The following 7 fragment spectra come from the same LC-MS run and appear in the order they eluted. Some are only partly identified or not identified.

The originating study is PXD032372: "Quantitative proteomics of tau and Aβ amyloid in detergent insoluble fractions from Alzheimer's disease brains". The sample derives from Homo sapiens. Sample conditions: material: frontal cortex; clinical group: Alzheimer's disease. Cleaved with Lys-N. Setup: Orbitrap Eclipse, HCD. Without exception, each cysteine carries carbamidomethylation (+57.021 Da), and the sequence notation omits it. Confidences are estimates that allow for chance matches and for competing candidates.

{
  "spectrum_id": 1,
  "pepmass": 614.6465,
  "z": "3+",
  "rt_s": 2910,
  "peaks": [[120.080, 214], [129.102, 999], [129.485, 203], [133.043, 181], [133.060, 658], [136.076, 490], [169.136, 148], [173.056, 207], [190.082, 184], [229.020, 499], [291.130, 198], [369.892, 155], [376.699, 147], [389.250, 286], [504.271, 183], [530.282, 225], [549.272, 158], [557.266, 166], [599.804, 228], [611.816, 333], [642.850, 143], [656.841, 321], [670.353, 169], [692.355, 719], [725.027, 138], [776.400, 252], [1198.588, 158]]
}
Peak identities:
133.060  y1
190.082  y2
291.130  y3
549.272  y12^2
656.841  b12^2
692.355  b13^2
776.400  b15^2
173.056  y2-NH3
136.076  immonium Y
Rank 1: KPVWYAGRDPAAAPATGN
Assignment confidence: 0.90
Calculated mass: 1840.9220 Da
Precursor error: -2.4 ppm
From protein: 2-oxoglutarate dehydrogenase complex component E1 (OGDH, Q02218)
Organism: Homo sapiens

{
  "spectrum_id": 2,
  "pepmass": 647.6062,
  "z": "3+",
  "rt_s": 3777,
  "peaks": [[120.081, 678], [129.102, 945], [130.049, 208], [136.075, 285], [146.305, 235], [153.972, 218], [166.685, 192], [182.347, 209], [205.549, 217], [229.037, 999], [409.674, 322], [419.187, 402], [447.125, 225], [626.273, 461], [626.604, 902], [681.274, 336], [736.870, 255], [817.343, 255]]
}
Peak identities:
419.187  y3
681.274  y5
409.674  y6^2
130.049  b1
817.343  b13-H2O^2
626.273  precursor-CH4SO^3
120.081  immonium F
626.604  precursor-CH4SO^3 M+1
Rank 1: [+42.0106]-SFGRDM[+15.9949]ELEHFDERD
Assignment confidence: 0.90
Calculated mass: 1939.8007 Da
Precursor error: -2.0 ppm
From protein: Serine/threonine-protein kinase DCLK1 (DCLK1, O15075)
Organism: Homo sapiens

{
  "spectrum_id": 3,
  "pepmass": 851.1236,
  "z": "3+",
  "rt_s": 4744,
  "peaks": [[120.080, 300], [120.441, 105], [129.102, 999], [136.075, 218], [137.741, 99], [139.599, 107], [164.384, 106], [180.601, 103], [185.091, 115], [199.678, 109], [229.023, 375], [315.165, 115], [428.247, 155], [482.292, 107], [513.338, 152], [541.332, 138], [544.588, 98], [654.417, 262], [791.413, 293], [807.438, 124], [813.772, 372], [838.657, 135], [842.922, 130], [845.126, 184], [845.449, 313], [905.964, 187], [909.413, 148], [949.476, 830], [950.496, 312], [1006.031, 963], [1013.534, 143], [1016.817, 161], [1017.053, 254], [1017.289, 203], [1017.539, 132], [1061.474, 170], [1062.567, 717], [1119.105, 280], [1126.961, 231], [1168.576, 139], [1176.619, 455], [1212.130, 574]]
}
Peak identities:
791.413  y14^2
905.964  y16^2
949.476  y17^2
1006.031  y18^2
1062.567  y19^2
1119.105  y20^2
1176.619  y21^2
1212.130  y22^2
315.165  b3
428.247  b4
541.332  b5
654.417  b6
513.338  a5
845.126  precursor-H2O^3
845.449  precursor-NH3^3
185.091  internal-SP
Rank 1: KADLLLSTQPGREEGSPLELERL
Assignment confidence: 0.90
Calculated mass: 2550.3653 Da
Precursor error: -6.4 ppm
From protein: Amino acid transporter heavy chain SLC3A2 (SLC3A2, P08195)
Organism: Homo sapiens

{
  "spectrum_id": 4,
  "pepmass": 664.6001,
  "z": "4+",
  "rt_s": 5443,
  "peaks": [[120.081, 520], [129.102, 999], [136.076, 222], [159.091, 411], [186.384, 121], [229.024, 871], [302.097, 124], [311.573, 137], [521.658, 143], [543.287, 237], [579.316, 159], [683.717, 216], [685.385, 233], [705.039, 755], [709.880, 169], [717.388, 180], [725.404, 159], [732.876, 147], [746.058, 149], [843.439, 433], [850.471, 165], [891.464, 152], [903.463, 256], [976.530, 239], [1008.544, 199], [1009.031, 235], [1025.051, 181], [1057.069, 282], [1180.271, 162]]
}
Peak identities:
579.316  y9^2
717.388  y11^2
903.463  y13^2
1008.544  y15^2
1057.069  y16^2
705.039  y16^3
543.287  b5
850.471  b8
976.530  b16^2
302.097  internal-EGD
136.076  immonium Y
159.091  immonium W
Rank 1: KEGDLPPLWWYIVTRPRERPM[+15.9949]
Assignment confidence: 0.90
Calculated mass: 2654.3791 Da
Precursor error: -3.0 ppm
From protein: NADH dehydrogenase [ubiquinone] 1 beta subcomplex subunit 9 (NDUFB9, Q9Y6M9)
Organism: Homo sapiens

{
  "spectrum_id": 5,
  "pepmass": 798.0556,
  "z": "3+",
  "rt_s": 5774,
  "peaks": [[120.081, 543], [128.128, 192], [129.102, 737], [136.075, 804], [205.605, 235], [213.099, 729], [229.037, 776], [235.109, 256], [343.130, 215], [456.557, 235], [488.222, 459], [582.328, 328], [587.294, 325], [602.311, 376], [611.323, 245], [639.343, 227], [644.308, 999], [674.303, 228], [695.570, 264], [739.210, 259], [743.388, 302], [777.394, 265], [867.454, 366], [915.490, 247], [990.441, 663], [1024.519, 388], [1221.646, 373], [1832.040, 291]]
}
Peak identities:
213.099  y2
488.222  y4
587.294  y5
644.308  y6
743.388  y7
990.441  y9
582.328  b6
639.343  b7
867.454  b9
1221.646  b13-H2O
611.323  b13-H2O^2
120.081  immonium F
136.075  immonium Y
Rank 1: [+42.0106]-SKGPAVGIDLGTTYSCVGVFQHG
Assignment confidence: 0.90
Calculated mass: 2391.1529 Da
Precursor error: -3.3 ppm
From protein: Heat shock cognate 71 kDa protein (HSPA8, P11142)
Organism: Homo sapiens

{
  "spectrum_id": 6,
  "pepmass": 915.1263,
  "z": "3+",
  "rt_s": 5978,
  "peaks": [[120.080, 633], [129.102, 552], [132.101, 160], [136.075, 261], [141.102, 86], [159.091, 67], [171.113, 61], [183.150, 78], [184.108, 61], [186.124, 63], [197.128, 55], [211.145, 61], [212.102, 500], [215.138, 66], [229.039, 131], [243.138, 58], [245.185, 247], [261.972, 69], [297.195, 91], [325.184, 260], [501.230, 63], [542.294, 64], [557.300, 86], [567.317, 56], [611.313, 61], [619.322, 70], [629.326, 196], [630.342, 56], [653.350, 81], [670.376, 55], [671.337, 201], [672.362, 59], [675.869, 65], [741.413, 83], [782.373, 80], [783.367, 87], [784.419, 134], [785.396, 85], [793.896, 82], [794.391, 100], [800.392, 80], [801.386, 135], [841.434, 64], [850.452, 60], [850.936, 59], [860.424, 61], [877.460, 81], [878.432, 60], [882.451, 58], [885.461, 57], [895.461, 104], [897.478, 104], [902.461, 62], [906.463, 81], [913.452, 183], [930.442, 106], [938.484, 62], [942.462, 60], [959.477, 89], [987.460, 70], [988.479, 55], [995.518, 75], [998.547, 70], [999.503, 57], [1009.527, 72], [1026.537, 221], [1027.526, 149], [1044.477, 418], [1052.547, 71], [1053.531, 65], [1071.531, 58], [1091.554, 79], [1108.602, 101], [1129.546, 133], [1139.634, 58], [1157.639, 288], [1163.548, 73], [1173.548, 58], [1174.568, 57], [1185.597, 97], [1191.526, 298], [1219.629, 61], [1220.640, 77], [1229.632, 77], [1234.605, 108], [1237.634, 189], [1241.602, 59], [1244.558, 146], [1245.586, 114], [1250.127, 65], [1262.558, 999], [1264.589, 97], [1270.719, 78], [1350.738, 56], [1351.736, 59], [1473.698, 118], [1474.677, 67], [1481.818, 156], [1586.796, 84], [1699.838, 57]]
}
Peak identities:
132.101  y1
245.185  y2
1157.639  y10
1270.719  y11
1481.818  y13
741.413  y13^2
850.452  y15^2
629.326  b6
801.386  b8
1044.477  b11
1191.526  b12
1262.558  b13
1699.838  b17
1185.597  b23^2
1026.537  y9-H2O
1027.526  y9-NH3
1139.634  y10-H2O
611.313  b6-H2O
783.367  b8-H2O
1244.558  b13-H2O
1241.602  b24-NH3^2
325.184  internal-PNI
501.230  internal-ENKE
567.317  internal-PNILE
120.080  immonium F
Rank 1: KDATNVGDEGGFAPNILENKEGLELL
Assignment confidence: 0.90
Calculated mass: 2742.3712 Da
Precursor error: -5.1 ppm
From protein: Alpha-enolase (ENO1, P06733)
Organism: Homo sapiens

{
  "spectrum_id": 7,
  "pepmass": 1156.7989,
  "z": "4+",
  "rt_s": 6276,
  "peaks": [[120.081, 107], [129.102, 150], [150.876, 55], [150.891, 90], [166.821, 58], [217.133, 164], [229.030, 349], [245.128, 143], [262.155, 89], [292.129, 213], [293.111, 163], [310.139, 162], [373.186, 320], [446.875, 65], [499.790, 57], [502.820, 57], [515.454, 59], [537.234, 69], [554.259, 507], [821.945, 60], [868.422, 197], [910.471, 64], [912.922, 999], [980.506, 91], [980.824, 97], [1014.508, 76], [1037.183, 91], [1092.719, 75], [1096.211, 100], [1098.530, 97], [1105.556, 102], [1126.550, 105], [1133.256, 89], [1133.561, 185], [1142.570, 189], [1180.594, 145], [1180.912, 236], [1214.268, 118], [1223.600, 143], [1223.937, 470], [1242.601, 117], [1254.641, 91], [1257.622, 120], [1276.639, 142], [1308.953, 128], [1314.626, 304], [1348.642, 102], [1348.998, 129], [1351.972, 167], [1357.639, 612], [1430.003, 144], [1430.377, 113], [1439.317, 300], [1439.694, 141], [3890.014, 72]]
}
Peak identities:
310.139  y2
554.259  y4
129.102  b2^2
868.422  b7
912.922  b15^2
1142.570  b29^3
1180.594  b30^3
1223.600  b31^3
1314.626  b34^3
1357.639  b35^3
292.129  y2-H2O
293.111  y2-NH3
537.234  y4-NH3
217.133  internal-PF-CO
245.128  internal-PF
373.186  internal-PFQ
120.081  immonium F
1223.937  b31^3 M+1
Rank 1: KKGYFEDRRPSANCDPFSVTEALIRTCLLNETGDEPFQY
Assignment confidence: 0.60